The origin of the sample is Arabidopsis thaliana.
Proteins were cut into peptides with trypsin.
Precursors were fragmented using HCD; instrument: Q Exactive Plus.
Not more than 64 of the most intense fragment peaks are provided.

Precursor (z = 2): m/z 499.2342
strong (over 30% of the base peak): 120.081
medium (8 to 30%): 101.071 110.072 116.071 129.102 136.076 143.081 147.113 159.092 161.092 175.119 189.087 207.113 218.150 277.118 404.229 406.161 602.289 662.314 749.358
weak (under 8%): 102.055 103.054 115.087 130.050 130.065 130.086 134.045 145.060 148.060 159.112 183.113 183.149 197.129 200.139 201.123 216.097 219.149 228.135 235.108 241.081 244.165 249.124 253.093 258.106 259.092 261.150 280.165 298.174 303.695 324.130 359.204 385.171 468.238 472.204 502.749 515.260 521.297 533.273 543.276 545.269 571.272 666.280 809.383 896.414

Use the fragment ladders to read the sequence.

With m/z 499.2342 and charge 2+, the precursor has a neutral mass of 996.454 Da.

y-ion ladder, read starting at the C-terminus, from H2O plus a proton (19.018):
y1 147.113: +128.095 = K
y2 218.150: +71.037 = A
y3 404.229: +186.079 = W
y4 533.273: +129.044 = E
y5 662.314: +129.041 = E
y6 809.383: +147.069 = F
y7 896.414: +87.031 = S
Going from the last y ion to the whole peptide (MH+): 101.05 = T

The peptide that matches is TSFEEWAK, with a calculated mass of 996.455 Da.

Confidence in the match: very high, 99%
Assigned peaks: 147.113 y1 | 218.150 y2 | 404.229 y3 | 533.273 y4 | 662.314 y5 | 809.383 y6 | 896.414 y7 | 189.087 b2 | 129.102 y1-H2O | 130.086 y1-NH3 | 200.139 y2-H2O | 201.123 y2-NH3 | 515.260 y4-H2O | 161.092 a2 | 207.113 int(SF-CO) | 235.108 int(SF) | 241.081 int(EE-H2O) | 249.124 int(FE-CO) | 259.092 int(EE) | 277.118 int(FE) | 406.161 int(FEE) | 102.055 immonium E | 120.081 immonium F | 159.092 immonium W